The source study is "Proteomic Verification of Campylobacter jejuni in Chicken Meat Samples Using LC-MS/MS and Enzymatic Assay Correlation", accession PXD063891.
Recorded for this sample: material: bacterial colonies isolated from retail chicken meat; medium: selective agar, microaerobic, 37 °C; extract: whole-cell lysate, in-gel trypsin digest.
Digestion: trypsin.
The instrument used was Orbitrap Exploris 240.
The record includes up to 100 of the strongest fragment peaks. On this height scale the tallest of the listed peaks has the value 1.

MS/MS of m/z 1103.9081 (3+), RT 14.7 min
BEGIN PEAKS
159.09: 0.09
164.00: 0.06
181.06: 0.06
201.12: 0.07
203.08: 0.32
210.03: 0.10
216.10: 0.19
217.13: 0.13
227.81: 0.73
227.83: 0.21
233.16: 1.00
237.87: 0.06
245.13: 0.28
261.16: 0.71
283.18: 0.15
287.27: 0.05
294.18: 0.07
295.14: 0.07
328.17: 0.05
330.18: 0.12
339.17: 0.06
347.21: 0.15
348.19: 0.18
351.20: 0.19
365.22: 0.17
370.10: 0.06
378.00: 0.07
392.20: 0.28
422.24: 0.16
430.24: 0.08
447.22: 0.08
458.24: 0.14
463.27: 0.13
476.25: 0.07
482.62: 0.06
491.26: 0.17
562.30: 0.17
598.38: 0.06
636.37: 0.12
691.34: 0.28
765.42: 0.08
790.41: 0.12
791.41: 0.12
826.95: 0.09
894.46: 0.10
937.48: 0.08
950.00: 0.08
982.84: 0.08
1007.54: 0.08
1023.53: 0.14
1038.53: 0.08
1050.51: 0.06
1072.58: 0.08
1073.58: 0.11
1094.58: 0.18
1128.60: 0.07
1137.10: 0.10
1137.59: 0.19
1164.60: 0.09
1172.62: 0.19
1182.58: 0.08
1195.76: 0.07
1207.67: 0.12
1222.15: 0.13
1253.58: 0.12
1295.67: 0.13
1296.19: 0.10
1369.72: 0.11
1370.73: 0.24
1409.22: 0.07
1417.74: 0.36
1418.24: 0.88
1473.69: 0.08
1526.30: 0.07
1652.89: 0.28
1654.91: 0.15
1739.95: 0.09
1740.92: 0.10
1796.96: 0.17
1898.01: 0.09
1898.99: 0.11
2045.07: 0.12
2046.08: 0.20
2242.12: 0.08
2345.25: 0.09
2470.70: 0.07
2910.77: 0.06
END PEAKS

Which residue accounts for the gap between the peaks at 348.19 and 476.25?
The peaks are 128.06 apart, matching glutamine (Q) with residue mass 128.06.

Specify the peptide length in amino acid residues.
It has 30 residues.

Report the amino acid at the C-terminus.
Lysine, K.

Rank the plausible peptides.
FLSQPFFVAEVFTGSPGKYISLEETIAGFK (prob. 0.99)

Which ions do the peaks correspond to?
201.12 = LS internal | 216.10 = SQ internal | 217.13 = PF-CO internal | 233.16 = a2 | 245.13 = PF internal | 261.16 = b2 | 283.18 = PGK internal | 294.18 = y2 | 295.14 = FF internal | 330.18 = b3-H2O | 348.19 = b3 | 351.20 = y3 | 392.20 = PFF internal | 422.24 = y4 | 447.22 = FVAE internal | 458.24 = b4-H2O | 476.25 = b4 | 491.26 = PFFV internal | 562.30 = PFFVA internal | 636.37 = y6 | 691.34 = PFFVAE internal | 765.42 = y7 | 826.95 = y15 2+ | 894.46 = y8 | 1007.54 = y9 | 1072.58 = y20 2+ | 1094.58 = y10 | 1137.10 = y21 2+ | 1137.59 = y21 2+ iso1 | 1172.62 = y22 2+ | 1207.67 = y11 | 1222.15 = y23 2+ | 1295.67 = y24 2+ | 1370.73 = y12 | 1409.22 = y26-NH3 2+ | 1417.74 = y26 2+ | 1418.24 = y26 2+ iso1 | 1652.89 = y15 | 1739.95 = y16 | 1796.96 = y17 | 1898.01 = y18 | 2045.07 = y19 | 2046.08 = y19 iso1

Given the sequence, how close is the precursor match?
A theoretical m/z of 1103.9076 puts the error at +0.5 ppm.

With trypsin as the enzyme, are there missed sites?
Yes, 1: after K18.